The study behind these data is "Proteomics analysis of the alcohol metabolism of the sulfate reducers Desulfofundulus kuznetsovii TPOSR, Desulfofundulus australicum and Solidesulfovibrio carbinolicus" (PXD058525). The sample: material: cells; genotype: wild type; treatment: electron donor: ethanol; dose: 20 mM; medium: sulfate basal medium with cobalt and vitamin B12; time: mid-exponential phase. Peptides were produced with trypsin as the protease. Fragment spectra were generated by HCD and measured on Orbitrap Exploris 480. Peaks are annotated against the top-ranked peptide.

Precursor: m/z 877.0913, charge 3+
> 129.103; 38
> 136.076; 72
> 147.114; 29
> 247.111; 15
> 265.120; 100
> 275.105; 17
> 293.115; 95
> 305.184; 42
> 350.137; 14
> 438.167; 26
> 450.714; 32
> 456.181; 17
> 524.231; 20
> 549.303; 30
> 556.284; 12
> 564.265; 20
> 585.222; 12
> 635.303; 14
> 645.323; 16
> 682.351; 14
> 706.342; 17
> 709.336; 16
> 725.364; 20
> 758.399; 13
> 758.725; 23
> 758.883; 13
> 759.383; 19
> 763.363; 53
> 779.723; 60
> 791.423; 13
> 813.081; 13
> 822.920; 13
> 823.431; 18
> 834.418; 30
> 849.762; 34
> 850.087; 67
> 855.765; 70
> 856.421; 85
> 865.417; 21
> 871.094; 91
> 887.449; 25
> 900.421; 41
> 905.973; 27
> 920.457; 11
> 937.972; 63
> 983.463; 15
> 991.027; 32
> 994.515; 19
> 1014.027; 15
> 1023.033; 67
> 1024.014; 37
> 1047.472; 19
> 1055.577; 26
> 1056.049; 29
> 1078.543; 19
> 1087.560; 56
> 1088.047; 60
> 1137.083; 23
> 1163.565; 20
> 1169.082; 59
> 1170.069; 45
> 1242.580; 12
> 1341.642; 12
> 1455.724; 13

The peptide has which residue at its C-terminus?
Lysine, written K.

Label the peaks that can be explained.
y1 = 147.114; y3 = 305.184; y6 = 564.265; y7 = 635.303; y8 = 706.342; y9 = 763.363; y10 = 900.421; y10^2 = 450.714; y11 = 1047.472; y11^2 = 524.231; y14^2 = 709.336; y15^2 = 758.883; y16^2 = 822.920; y17^2 = 887.449; y18^2 = 937.972; y19^2 = 994.515; y20^2 = 1023.033; y21^2 = 1087.560; y21^3 = 725.364; y22^2 = 1169.082; y22^3 = 779.723; b2 = 293.115; b3 = 456.181; b4 = 585.222; b11 = 1341.642; b14^2 = 865.417; y1-18 = 129.103; y11-64 = 983.463; y18-64^2 = 905.973; y20-64^2 = 991.027; y20-18^2 = 1014.027; y21-18^2 = 1078.543; y22-64^2 = 1137.083; b2-18 = 275.105; b3-18 = 438.167; b14-18^2 = 856.421; a2 = 265.120; p-18^3 = 871.094; int(YEG) = 350.137; immonium Y = 136.076; y15^2 13C = 759.383

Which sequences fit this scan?
EYYEGLTEKVEIKM[Oxidation]HGAASGDSAK
Posterior probability: 99%